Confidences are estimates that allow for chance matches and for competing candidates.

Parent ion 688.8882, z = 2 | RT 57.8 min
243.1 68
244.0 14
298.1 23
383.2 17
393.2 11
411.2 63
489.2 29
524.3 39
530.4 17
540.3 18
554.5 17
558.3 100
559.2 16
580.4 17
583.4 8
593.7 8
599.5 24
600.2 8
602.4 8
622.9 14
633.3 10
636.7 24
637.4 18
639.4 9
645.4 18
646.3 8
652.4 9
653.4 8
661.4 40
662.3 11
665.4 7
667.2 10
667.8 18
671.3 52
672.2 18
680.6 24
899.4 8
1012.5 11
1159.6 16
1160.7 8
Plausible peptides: not identified

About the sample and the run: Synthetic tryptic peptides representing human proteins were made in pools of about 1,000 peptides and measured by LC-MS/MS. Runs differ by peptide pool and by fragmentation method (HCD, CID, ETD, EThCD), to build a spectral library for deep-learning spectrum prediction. Recorded for this sample: run type: standard; material: synthetic tryptic peptide pool. Mass spectrometer: Orbitrap Fusion ETD. Fragmentation method: CID. Low-resolution MS/MS; allow 0.5 m/z on fragment masses. The peptides are synthetic standards.